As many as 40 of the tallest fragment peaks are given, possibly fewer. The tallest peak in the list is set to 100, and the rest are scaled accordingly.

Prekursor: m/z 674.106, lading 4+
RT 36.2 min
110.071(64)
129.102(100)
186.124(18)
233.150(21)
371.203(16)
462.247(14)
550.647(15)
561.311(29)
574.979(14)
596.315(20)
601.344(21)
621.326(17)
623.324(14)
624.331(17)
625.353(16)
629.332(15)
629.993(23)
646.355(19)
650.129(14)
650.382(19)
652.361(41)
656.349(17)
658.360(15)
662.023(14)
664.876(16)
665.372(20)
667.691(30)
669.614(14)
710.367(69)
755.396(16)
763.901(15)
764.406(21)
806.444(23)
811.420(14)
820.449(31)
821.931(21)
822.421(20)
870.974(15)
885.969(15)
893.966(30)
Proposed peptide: KKDVHM[+15.9949]PKHPELADKNVPNLHVM
Certainty: 90%
Could also be: none
Modifications: oxidation on M6 | Calculated mass: 2692.3941 Da | Intensity explained: 37% | Bond coverage: 6 of 22 | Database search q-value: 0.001 | Observed mass: 2692.395 Da | Order not fixed by the main ion series: D3-M6, P7-A13, N16-V17, P18-M23
Marked peaks: 110.07 H immonium, 129.10 b2²⁺, 462.25 y8²⁺, 662.02 b17³⁺, 669.61 precursor-H2O⁴⁺, 710.37 y6, 755.40 b6, 764.41 b13²⁺, 821.93 b14²⁺, 885.97 b15²⁺

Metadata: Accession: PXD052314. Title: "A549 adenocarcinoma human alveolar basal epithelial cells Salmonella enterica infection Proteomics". The study covers Escherichia coli and Homo sapiens. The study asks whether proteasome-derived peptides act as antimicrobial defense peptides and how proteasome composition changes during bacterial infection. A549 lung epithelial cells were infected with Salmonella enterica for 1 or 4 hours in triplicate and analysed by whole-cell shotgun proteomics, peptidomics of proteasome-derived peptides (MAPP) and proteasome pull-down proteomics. Protease digestion: not performed. Instrument used: Orbitrap Exploris 480. Fragmentation used: HCD.